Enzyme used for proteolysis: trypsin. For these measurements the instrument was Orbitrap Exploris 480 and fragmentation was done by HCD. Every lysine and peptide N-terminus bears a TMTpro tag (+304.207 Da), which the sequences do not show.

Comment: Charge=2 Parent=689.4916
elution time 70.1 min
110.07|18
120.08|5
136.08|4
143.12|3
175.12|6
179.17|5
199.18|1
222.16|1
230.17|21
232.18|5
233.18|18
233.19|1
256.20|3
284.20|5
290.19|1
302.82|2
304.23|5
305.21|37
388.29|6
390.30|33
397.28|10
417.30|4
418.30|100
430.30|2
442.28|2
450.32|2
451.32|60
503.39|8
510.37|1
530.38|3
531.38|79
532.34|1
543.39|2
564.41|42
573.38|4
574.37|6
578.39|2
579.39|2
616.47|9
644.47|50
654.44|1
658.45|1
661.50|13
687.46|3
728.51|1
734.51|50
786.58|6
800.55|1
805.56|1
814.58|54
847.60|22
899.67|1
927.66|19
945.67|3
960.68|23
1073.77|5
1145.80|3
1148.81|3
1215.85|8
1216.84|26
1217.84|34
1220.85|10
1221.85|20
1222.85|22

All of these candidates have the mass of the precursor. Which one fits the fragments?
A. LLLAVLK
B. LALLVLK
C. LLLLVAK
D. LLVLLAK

A = LLLAVLK.

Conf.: 90%
Peak labels:
- y1 +K, 451.32
- y2 +L, 564.41
- y4 +AV, 734.51
- y5 +L, 847.60
- y6 +L, 960.68
- b1 +L, 418.30
- b2 +L, 531.38
- b3 +L, 644.47
- b5 +AV, 814.58
- b6 +L, 927.66
- a1, 390.30
- a2, 503.39
- a3, 616.47
- a5, 786.58
- a6, 899.67
- internal-LAV, 284.20
- internal-LLAV, 397.28
- intact tag, 305.21